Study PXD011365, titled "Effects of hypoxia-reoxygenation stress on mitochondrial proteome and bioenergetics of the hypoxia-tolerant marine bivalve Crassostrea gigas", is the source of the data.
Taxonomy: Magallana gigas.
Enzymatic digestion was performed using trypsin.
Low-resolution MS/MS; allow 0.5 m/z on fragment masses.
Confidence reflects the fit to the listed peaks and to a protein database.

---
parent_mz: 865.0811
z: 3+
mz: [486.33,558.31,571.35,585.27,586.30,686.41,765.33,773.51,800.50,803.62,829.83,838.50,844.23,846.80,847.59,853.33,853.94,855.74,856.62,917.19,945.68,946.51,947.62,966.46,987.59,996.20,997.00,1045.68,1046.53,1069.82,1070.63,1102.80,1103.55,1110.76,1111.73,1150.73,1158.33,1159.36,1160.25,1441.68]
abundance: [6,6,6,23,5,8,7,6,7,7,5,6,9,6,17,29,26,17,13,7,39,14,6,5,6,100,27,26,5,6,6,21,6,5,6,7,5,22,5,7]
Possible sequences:
* EM(ox)LNVTGQVYVLGTHGMEDELNK (confidence 90%)
Molecular formula: C110H177N29O39S2
Intensity explained: 56%
Bond coverage: 10 of 22
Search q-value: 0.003
Observed mass: 2592.221 Da
Peaks accounted for: 585.27 = b5-18, 686.41 = b6-18, 803.62 = y14(2+), 829.83 = b15(2+), 844.23 = y15-18(2+) or y15-17(2+), 853.33 = y15(2+), 917.19 = y16(2+), 945.68 = y17(2+), 996.20 = y18(2+), 1045.68 = y19(2+), 1102.80 = y20(2+), 1110.76 = b20(2+), 1159.36 = y21(2+)